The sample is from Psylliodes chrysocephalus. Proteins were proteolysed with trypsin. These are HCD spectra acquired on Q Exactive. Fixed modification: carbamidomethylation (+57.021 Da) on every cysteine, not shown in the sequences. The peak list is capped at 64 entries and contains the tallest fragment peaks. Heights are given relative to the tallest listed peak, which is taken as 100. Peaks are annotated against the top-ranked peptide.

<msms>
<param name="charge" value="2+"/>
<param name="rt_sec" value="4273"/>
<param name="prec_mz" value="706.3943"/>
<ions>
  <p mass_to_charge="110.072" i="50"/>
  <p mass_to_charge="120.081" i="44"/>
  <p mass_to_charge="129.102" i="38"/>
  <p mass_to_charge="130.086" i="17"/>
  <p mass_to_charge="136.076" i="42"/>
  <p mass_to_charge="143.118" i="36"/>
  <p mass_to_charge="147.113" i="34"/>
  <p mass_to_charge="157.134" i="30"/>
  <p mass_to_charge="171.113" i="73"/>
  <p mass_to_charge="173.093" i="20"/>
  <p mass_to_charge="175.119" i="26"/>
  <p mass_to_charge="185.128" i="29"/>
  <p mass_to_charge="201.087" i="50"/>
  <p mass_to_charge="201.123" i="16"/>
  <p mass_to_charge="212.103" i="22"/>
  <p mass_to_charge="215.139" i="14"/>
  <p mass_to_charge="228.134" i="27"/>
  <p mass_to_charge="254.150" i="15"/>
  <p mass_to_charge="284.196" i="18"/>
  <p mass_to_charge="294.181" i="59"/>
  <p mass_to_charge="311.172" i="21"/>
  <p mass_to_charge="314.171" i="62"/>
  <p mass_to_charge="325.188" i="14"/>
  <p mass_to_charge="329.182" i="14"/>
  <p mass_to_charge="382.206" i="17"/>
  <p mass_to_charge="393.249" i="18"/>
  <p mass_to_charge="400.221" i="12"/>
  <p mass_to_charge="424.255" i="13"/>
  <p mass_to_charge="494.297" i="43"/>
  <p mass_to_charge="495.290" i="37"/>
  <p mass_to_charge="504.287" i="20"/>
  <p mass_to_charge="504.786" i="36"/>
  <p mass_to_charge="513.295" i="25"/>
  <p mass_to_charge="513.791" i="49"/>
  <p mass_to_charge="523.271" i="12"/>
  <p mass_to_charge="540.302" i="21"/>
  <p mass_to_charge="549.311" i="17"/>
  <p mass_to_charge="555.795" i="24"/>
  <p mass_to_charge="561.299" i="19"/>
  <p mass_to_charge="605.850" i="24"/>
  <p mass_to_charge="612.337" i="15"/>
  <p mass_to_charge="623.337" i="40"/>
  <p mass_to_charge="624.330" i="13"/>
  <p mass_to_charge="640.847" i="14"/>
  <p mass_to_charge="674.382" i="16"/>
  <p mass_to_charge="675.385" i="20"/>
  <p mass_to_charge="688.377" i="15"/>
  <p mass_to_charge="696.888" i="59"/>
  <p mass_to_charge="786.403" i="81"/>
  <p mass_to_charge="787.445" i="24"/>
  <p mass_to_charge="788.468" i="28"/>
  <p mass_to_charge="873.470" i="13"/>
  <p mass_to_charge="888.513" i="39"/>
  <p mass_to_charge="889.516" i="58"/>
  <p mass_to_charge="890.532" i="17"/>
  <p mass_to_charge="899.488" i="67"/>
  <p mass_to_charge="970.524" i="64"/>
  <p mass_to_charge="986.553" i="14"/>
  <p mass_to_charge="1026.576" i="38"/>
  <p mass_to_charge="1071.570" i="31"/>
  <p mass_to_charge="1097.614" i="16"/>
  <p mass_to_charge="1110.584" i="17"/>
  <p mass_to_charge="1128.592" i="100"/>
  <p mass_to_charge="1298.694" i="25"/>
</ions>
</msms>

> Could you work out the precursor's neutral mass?
Result 1410.774 Da; calc: (m/z − 1.00728) × 2.

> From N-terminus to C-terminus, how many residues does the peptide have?
It has 13 residues.

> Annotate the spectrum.
147.113 -> y1, 294.181 -> y2, 393.249 -> y3, 494.297 -> y4, 623.337 -> y5, 786.403 -> y6, 899.488 -> y7, 970.524 -> y8, 1071.570 -> y9, 1128.592 -> y10, 1298.694 -> y12, 171.113 -> b2, 284.196 -> b3, 129.102 -> y1-H2O, 130.086 -> y1-NH3, 1110.584 -> y10-H2O, 555.795 -> y10-H2O^2, 612.337 -> y11-H2O^2, 640.847 -> y12-H2O^2, 424.255 -> b5-H2O, 495.290 -> b6-H2O, 143.118 -> a2, 157.134 -> internal AL-CO, 173.093 -> internal TA, 185.128 -> internal AL, 201.123 -> internal TV, 228.134 -> internal GLG, 329.182 -> internal GLGT, 120.081 -> immonium F, 136.076 -> immonium Y

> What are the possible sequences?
{"LGLGTALYETVFK": "99%"}